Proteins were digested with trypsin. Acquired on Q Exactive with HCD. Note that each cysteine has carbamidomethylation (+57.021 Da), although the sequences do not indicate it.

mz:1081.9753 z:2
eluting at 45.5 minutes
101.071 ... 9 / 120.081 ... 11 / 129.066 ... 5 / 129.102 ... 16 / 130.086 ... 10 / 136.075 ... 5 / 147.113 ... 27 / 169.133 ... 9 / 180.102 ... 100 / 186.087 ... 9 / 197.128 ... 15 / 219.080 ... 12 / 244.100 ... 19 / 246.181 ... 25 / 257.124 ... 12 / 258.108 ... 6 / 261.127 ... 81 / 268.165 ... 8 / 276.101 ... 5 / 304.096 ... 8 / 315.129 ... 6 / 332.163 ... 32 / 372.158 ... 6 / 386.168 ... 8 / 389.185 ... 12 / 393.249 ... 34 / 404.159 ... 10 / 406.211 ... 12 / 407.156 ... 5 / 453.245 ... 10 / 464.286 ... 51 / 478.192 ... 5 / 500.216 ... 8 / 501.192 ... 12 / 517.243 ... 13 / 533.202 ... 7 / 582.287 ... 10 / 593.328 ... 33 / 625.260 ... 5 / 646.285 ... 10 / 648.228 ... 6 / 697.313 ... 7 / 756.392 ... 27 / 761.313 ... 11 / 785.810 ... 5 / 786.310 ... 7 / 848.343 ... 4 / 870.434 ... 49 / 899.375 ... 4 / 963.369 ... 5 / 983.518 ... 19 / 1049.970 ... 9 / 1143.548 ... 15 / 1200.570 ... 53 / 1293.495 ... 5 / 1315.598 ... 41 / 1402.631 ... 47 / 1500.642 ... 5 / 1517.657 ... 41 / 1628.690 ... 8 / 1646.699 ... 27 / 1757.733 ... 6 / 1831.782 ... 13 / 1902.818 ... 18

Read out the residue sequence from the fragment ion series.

The 2+ precursor at m/z 1081.9753 corresponds to a neutral mass of 2161.936 Da.

y series read C-terminus first; origin at water plus a proton (19.018):
y1 147.113: +128.095 = K
y2 246.181: +99.068 = V
y3 393.249: +147.068 = F
y4 464.286: +71.037 = A
y5 593.328: +129.042 = E
y6 756.392: +163.064 = Y
y7 870.434: +114.042 = N
y8 983.518: +113.084 = L/I
y9 1143.548: +160.030 = C(+57.02)
y10 1200.570: +57.022 = G
y11 1315.598: +115.028 = perhaps D
y12 1402.631: +87.033 = S
y13 1517.657: +115.026 = D
y14 1646.699: +129.042 = E
y16 1831.782: +185.083 = a gap, perhaps A + N, or G + Q
y17 1902.818: +71.036 = A
Beyond the last y ion, up to the whole peptide (MH+): 260.13 = a gap, perhaps L/I + M(+15.99), or P + Y

b series, read from the N-terminus, beginning at a proton (1.007):
b2 261.127: +260.120 = a gap, perhaps L/I + M(+15.99), or P + Y
b3 332.163: +71.036 = A
b4 389.185: +57.022 = G
b5 517.243: +128.058 = Q
b6 646.285: +129.042 = E
b7 761.313: +115.028 = D
b8 848.343: +87.030 = S
b9 963.369: +115.026 = perhaps D

These singly charged ions give only part of the sequence: [260.120 Da]AGQEDS[115.026 Da]GCLNYEAFVK. Mass does not tell L from I, so L stands for either.

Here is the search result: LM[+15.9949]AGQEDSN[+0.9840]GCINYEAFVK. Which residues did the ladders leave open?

260.120: LM[+15.9949], 260.119 by calculation
115.026: N[+0.9840], 115.027 by calculation
The peptide's calculated mass is 2161.930 Da.

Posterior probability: 99%
Ions assigned:
y1: 147.113
y2: 246.181
y3: 393.249
y4: 464.286
y5: 593.328
y6: 756.392
y7: 870.434
y8: 983.518
y9: 1143.548
y10: 1200.570
y11: 1315.598
y12: 1402.631
y13: 1517.657
y14: 1646.699
y16: 1831.782
y17: 1902.818
b2: 261.127
b3: 332.163
b4: 389.185
b5: 517.243
b6: 646.285
b7: 761.313
b8: 848.343
b9: 963.369
y1-H2O: 129.102
y1-NH3: 130.086
y13-NH3: 1500.642
y14-H2O: 1628.690
y15-NH3: 1757.733
b2-CH4SO: 197.128
b3-CH4SO: 268.165
b5-CH4SO: 453.245
b5-NH3: 500.216
b6-CH4SO: 582.287
b7-CH4SO: 697.313
b9-CH4SO: 899.375
prec-CH4SO 2+: 1049.970
internal AG: 129.066
internal GQ: 186.087
internal M[+15.9949]A: 219.080
internal AGQ: 257.124
internal QE: 258.108
internal M[+15.9949]AG: 276.101
internal GQE: 315.129
internal AGQE: 386.168
internal M[+15.9949]AGQ: 404.159
internal NYE: 407.156
internal NYEA: 478.192
imm Q: 101.071
imm F: 120.081
imm Y: 136.075